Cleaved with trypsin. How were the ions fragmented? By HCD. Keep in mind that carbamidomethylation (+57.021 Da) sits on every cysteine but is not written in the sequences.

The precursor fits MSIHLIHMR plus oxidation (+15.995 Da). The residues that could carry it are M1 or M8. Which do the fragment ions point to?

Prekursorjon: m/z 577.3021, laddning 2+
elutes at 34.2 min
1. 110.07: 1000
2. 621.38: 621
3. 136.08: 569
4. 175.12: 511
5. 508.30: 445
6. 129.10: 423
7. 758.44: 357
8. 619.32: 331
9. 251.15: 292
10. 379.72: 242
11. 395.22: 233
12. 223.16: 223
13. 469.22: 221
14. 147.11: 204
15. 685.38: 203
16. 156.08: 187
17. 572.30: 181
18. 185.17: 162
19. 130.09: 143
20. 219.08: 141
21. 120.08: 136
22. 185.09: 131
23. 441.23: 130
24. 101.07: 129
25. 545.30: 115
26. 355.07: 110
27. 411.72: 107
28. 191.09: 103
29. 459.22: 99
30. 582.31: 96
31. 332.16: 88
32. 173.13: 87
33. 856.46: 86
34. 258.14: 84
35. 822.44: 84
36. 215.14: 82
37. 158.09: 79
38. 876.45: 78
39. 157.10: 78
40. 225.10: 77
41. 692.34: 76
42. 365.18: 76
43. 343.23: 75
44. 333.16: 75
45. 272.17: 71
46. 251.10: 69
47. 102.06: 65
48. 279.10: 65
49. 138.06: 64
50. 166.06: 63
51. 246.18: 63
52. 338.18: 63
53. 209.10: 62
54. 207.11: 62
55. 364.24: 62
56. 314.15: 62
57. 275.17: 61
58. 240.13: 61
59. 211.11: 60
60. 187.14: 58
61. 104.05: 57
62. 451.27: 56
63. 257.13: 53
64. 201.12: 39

The assignment to M8 agrees with b4+ at 469.22, y4+ at 572.30 and y5+ at 685.38, while the assignment to M1 does not. The site is M8, and the peptide is written MSIHLIHM(ox)R.

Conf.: 99%
Fragment ions: 104.05 immonium M, 110.07 immonium H, 158.09 y1-NH3+, 175.12 y1+, 191.09 a2+, 219.08 b2+, 314.15 b3-H2O+, 332.16 b3+, 338.18 internal-SIH, 364.24 internal-IHL, 379.72 y6-CH4SO++, 395.22 y3-CH4SO+, 411.72 y6++, 441.23 a4+, 451.27 internal-SIHL, 459.22 y3+, 469.22 b4+, 508.30 y4-CH4SO+, 545.30 precursor-CH4SO++, 572.30 y4+, 582.31 b5+, 621.38 y5-CH4SO+, 685.38 y5+, 758.44 y6-CH4SO+, 822.44 y6+